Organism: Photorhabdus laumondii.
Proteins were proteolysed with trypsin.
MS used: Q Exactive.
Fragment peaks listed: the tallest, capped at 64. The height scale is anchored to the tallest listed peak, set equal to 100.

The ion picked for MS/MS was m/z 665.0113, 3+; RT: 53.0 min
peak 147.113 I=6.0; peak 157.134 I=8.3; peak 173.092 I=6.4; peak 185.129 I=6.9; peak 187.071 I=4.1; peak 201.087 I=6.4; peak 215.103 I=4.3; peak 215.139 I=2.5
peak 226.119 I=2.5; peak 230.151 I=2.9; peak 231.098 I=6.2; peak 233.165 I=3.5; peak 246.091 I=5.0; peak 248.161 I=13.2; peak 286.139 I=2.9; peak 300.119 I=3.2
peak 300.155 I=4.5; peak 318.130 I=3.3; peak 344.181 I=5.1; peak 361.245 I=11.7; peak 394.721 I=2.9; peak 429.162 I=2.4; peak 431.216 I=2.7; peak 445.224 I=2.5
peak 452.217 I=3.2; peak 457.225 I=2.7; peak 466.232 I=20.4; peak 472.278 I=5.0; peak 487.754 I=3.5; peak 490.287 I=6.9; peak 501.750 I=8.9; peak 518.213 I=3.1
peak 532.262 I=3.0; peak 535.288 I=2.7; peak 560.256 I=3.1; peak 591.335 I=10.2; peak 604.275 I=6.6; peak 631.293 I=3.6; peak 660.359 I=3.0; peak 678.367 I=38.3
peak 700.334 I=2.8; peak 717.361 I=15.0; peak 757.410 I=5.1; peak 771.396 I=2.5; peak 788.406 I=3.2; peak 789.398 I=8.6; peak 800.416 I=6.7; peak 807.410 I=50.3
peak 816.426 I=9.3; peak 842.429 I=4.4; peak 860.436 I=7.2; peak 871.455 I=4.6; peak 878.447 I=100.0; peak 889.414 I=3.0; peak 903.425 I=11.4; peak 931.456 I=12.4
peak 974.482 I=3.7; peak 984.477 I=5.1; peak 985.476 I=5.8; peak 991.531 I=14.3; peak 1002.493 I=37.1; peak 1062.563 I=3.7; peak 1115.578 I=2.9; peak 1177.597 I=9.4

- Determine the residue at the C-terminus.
  Residue: lysine (K).

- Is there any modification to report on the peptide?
  The answer is no.

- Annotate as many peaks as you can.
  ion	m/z
y(1)	147.113
y(2)	248.161
y(3)	361.245
y(4)	490.287
y(5)	591.335
y(6)	678.367
y(7)	807.410
y(8)	878.447
y(9)	991.531
y(10)	1062.563
y(11)	1177.597
b(2)	246.091
b(5)	604.275
b(6)	717.361
b(7)	816.426
b(8)	931.456
b(8)²⁺	466.232
b(9)	1002.493
b(9)²⁺	501.750
b(10)	1115.578
y(2)-H2O	230.151
y(4)-H2O	472.278
y(6)-H2O	660.359
y(7)-H2O	789.398
y(8)-H2O	860.436
y(8)-NH3²⁺	431.216
y(9)-NH3²⁺	487.754
b(4)-H2O	457.225
b(6)-NH3	700.334
b(9)-H2O	984.477
internal-AI-CO	157.134
internal-AE-CO	173.092
internal-AI	185.129
internal-DA	187.071
internal-AE	201.087
internal-VD	215.103
internal-LT	215.139
internal-TE	231.098
internal-VDA	286.139
internal-EST-H2O	300.119
internal-DAI	300.155
internal-EST	318.130
internal-TEL	344.181
internal-TELT	445.224
b(9)-H2O M+1	985.476

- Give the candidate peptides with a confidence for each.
  MNKTELVDAIAESTELTK (confident, 99%)

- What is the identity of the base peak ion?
  Assignment for m/z 878.447: y(8), i.e. the last 8 residues (AESTELTK), charge 1+.

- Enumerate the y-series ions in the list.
  y1, y2, y3, y4, y5, y6, y7, y8, y9, y10 and y11.

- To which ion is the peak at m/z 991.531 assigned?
  The ion at m/z 991.531 is y(9), corresponding to the last 9 residues (IAESTELTK), charge 1+.